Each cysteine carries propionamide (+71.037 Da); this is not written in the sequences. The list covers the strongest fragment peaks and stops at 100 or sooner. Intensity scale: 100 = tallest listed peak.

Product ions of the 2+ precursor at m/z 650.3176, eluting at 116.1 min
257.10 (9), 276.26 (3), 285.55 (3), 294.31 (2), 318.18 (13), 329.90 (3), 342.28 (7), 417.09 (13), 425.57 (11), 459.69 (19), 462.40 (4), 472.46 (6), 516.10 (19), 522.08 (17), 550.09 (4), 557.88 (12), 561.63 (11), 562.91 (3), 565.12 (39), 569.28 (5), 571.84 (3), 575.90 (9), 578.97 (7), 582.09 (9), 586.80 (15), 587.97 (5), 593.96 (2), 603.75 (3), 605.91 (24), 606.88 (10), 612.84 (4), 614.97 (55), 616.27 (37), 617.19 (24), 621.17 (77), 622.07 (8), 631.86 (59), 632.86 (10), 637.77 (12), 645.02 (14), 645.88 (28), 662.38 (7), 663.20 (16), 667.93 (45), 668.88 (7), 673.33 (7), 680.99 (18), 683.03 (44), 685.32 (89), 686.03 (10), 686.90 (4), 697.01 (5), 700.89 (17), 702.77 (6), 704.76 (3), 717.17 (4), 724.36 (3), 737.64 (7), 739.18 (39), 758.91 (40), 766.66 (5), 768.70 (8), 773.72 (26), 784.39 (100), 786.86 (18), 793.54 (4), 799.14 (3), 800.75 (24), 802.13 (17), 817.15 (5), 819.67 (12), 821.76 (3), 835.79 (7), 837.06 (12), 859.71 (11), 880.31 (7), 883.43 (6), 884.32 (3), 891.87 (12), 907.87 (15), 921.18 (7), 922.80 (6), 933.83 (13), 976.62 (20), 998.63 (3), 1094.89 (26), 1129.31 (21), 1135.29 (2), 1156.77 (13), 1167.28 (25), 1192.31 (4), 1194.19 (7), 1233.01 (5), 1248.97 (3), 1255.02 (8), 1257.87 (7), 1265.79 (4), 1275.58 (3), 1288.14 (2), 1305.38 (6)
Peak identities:
685.32	y5
784.39	y6
883.43	y7
1129.31	y9
565.12	y9²⁺
417.09	b4
516.10	b5
1135.29	b10-H2O
614.97	y10²⁺ or b6
884.32	y7 13C
Proposed sequence: AVMDVVFEDFK - firm
PTMs: none | Elemental formula: C60H90N12O18S | Theoretical neutral mass: 1298.6217 Da | Precursor error: -0.8 ppm | Matched intensity: 24% | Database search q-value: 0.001 | Protein: Dissimilatory-type sulfite reductase subunit beta (dsrB_1, A0ABQ0E8Y1) | Residues: 164-174 | Taxon: Desulfovibrio falkowii | Order not shown by the fragments: A1-V2, M3-D4, F7-K11

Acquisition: In terms of species, the sample is from Desulfovibrio falkowii. Recorded for this sample: strain: G11 (DSM 7057); material: cells; medium: heterotrophic (acetate/H2/CO2/sulphate); time: late exponential phase. enzyme=trypsin. These are CID spectra acquired on LTQ Orbitrap. Fragments were measured at unit resolution, so match them within 0.5 m/z.